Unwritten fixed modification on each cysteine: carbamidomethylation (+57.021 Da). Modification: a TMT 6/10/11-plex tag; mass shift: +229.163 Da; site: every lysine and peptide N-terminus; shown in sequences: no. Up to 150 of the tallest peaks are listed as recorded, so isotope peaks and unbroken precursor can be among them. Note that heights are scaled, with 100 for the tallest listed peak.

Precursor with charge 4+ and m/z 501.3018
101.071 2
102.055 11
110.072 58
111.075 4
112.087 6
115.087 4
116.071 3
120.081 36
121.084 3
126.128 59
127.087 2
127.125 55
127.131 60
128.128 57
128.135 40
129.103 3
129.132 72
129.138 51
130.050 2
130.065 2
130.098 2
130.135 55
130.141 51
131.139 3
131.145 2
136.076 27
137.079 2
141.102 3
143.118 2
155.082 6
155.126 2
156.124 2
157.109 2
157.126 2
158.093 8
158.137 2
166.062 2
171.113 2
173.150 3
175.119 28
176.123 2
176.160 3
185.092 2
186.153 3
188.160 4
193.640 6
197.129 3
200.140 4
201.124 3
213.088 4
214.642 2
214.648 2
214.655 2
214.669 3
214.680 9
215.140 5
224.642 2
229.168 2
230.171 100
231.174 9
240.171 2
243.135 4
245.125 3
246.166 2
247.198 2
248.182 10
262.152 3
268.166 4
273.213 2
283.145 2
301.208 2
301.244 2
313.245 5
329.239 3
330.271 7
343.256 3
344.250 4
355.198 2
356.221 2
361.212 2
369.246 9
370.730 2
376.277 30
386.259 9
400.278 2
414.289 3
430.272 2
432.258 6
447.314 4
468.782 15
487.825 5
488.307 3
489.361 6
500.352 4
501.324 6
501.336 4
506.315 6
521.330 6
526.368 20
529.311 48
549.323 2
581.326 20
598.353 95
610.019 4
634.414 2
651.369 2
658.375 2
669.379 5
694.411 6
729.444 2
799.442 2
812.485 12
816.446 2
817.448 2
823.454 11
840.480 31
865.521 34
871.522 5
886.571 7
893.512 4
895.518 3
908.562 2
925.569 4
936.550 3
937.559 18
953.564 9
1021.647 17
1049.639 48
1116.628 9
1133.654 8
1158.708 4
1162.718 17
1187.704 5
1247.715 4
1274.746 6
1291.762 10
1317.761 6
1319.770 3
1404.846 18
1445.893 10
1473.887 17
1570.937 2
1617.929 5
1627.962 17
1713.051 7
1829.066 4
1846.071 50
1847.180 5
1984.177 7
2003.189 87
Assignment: RPDLEIYKPGLSR - confident
Modifications: only the fixed ones | Backbone bonds with an ion: 11 of 12 | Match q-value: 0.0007 | Protein match: Telomerase-binding protein EST1A (SMG6, Q86US8) | Residues: 46-58 | Protein's organism: Homo sapiens | Order not fixed by the main ion series: P2-D3
Annotated peaks: 102.055 imm(E) | 112.087 imm(R-17) | 126.128 reporter | 127.125 reporter | 127.131 reporter | 128.128 reporter | 128.135 reporter | 129.132 reporter | 129.138 reporter | 130.135 reporter | 130.141 reporter | 131.139 reporter | 131.145 reporter | 136.076 imm(Y) | 137.079 imm(Y) iso1 | 157.109 y(1)-18 | 158.093 y(1)-17 | 175.119 y(1) | 176.123 y(1) iso1 | 193.640 b(1)^2 | 230.171 whole tag | 231.174 whole tag iso1 | 245.125 y(2)-17 | 262.152 y(2) | 268.166 int PGL | 355.198 int PGLS | 356.221 b(4)^2 | 432.258 y(4) | 529.311 y(5) | 581.326 b(3)-17 | 598.353 b(3) | 634.414 int IYK | 694.411 b(4)-17 | 812.485 a(5) | 823.454 b(5)-17 | 840.480 b(5) | 886.571 y(6) | 925.569 a(6) | 953.564 b(6) | 1049.639 y(7) | 1116.628 b(7) | 1162.718 y(8) | 1291.762 y(9) | 1404.846 y(10) | 1445.893 a(8) | 1473.887 b(8) | 1570.937 b(9) | 1627.962 b(10)

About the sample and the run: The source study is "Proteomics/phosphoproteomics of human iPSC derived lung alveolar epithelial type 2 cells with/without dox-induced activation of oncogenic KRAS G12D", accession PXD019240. The sample comes from Homo sapiens. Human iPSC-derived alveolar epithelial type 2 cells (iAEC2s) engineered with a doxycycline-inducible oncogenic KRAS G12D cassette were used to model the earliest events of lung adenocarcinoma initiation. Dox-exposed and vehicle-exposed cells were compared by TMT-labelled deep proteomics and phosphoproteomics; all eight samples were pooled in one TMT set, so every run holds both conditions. Sample details: strain: iPSC line with NKX2-1 GFP and SFTPC tdTomato reporters; material: iPSC-derived alveolar epithelial type 2 cells; genotype: doxycycline-inducible KRAS G12D in AAVS1; extract: whole proteome; tmt mix: doxycycline vs vehicle. Proteolysis: trypsin. Instrument | Q Exactive HF-X. These are deconvoluted peaks, so an ion of higher charge, the precursor included, can appear at its 1+ m/z.